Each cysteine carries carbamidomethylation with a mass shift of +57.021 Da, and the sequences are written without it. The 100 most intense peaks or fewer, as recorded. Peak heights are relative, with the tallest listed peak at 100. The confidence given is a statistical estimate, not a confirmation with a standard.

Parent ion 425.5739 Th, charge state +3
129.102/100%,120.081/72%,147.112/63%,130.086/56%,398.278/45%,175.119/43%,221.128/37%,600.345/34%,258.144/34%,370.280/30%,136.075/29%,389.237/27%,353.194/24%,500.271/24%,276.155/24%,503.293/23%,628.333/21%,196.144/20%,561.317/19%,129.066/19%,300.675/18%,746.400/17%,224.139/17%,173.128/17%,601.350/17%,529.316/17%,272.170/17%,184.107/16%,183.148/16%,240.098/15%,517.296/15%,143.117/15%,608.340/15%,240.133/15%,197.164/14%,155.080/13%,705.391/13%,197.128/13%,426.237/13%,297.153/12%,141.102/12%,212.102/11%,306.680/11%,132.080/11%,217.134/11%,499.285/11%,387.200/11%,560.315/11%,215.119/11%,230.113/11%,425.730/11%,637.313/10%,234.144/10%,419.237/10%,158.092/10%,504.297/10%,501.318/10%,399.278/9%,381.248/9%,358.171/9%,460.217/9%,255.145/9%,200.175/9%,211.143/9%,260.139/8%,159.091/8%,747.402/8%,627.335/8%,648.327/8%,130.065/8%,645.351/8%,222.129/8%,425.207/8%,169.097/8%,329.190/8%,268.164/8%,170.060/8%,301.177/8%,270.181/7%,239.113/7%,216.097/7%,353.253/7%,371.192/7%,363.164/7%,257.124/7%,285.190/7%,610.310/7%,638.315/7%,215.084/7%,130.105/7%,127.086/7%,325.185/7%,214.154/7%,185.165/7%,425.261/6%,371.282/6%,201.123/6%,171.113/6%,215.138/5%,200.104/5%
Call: KVGIMTQQLEK - 0.99
Theoretical neutral mass: 1273.7064 Da
Precursor mass error: -5.1 ppm
Matched intensity: 40%
Bond coverage: 8 of 10
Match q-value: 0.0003
Peak identities:
147.112  y1
276.155  y2
389.237  y3
517.296  y4
645.351  y5
746.400  y6
285.190  b3
398.278  b4
529.316  b5
129.102  y1-18
130.086  y1-17
258.144  y2-18
130.065  y2-17^2
499.285  y4-18
500.271  y4-17
627.335  y5-18
628.333  y5-17
211.143  b2-17
268.164  b3-17
381.248  b4-17
306.680  b6-18^2
200.175  a2
370.280  a4
501.318  a5
270.181  internal VGI
358.171  internal TQQ
371.192  internal QLE
130.105  y1-18 13C
371.282  a4 13C
399.278  b4 13C
747.402  y6 13C

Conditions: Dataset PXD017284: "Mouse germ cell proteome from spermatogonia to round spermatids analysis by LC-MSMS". This one is from Mus musculus. The sample: material: male germ cells; fraction: fraction 4. Digestion protease: trypsin. Fragmentation: HCD; instrument: Q Exactive HF.